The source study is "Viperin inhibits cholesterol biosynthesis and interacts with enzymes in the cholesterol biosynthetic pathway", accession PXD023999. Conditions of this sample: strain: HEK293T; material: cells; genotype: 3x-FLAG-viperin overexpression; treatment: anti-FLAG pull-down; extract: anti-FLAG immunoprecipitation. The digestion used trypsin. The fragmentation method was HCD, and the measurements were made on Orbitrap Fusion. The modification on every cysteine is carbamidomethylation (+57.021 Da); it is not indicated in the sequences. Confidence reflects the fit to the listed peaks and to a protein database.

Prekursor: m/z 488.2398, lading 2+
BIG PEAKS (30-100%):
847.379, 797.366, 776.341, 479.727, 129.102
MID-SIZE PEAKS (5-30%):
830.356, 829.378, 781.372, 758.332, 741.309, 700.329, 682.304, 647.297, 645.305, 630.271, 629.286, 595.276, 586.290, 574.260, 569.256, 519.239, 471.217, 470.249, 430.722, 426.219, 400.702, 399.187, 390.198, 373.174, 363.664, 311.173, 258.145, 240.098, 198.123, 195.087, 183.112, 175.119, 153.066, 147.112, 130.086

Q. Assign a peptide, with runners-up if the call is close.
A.
1. KAEQENEK	secure

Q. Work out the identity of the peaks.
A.
y1-H2O 129.10
y1-NH3 130.09
y1 147.11
b2-NH3 183.11
y2-H2O 258.15
b3-H2O 311.17
y3-NH3 373.17
y3 390.20
prec-NH3^2+ 479.73
y4 519.24
b5-NH3 569.26
b5 586.29
y5-H2O 629.29
y5-NH3 630.27
y5 647.30
b6-H2O 682.30
b6 700.33
y6-H2O 758.33
y6 776.34
b7 829.38
y7-NH3 830.36
y7 847.38